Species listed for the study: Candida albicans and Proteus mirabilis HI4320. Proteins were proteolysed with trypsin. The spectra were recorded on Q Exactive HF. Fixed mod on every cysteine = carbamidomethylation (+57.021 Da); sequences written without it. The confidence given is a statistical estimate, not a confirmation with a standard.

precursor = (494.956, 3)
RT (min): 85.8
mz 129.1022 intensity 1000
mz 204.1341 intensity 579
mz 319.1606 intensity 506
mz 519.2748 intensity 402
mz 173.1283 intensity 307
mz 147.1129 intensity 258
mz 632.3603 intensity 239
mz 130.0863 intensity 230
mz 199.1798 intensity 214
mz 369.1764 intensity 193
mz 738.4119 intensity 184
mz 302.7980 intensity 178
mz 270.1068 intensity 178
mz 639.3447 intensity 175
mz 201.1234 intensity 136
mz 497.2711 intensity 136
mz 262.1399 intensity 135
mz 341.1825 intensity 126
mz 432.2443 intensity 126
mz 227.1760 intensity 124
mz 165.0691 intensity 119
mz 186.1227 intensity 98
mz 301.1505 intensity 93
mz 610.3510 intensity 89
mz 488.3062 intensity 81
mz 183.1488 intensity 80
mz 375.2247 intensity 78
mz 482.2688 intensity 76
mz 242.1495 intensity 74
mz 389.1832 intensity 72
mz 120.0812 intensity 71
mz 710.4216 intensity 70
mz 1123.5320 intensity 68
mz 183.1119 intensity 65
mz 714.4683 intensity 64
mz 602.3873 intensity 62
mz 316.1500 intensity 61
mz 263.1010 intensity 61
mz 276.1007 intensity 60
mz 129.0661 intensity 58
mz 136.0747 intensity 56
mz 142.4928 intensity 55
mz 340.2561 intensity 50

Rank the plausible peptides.
AGIKPGDVLISIDGK
Chance of being right: 0.99

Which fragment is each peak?
y1 = 147.1129, y2 = 204.1341, y3 = 319.1606, y4 = 432.2443, y5 = 519.2748, y6 = 632.3603, b2 = 129.0661, b3 = 242.1495, b7 = 639.3447, b8 = 738.4119, y1-H2O = 129.1022, y1-NH3 = 130.0863, y2-H2O = 186.1227, y3-H2O = 301.1505, a8 = 710.4216, internal-IS-CO = 173.1283, internal-IS-H2O = 183.1119, internal-LI-CO = 199.1798, internal-IS = 201.1234, internal-LI = 227.1760, internal-PGD = 270.1068, internal-SID = 316.1500, internal-PGDV = 369.1764

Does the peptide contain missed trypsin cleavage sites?
No.

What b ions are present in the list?
b2, b3, b7 and b8.

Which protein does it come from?
Protease (degQ, B4EXL6, Proteus mirabilis), residues 311 to 325.